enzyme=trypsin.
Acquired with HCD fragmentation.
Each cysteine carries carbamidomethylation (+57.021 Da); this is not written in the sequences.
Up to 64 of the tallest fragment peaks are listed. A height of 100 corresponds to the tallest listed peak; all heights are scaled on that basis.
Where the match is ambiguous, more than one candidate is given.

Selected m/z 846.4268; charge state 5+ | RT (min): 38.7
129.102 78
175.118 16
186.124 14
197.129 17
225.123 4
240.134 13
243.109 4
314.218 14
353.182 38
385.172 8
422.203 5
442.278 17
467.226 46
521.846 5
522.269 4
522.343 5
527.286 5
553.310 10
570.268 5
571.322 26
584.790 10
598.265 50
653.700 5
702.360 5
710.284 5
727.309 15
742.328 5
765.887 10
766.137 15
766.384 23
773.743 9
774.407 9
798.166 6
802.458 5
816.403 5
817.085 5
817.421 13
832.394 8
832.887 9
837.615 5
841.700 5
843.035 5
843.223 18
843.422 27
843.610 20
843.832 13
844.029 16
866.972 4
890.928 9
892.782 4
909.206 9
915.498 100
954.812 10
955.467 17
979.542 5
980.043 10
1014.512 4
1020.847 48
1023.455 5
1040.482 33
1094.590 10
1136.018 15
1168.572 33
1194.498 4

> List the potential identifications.
(-17.03)-QIQNMEQKGKPTGEVEEMTEKPEMTAEEKQTLLKRR
Match probability: 0.99

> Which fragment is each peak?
{"y1+": 175.118, "internal KG": 186.124, "a2+": 197.129, "b2+": 225.123, "internal QN": 243.109, "internal KGK": 314.218, "b3+": 353.182, "internal PTGE": 385.172, "internal QKGK": 442.278, "b4+": 467.226, "y8++": 521.846, "y8++ iso1": 522.343, "a5+": 570.268, "b10++": 584.790, "b5+": 598.265, "b6-NH3+": 710.284, "b6+": 727.309, "y19+++": 773.743, "y13++": 802.458, "y14++": 866.972, "b16++": 890.928, "y15++": 915.498, "y24+++": 954.812, "y16++": 979.542, "y16++ iso1": 980.043, "y26+++": 1020.847, "b9-NH3+": 1023.455, "b9+": 1040.482, "y18++": 1094.590, "b20++": 1136.018, "b10+": 1168.572}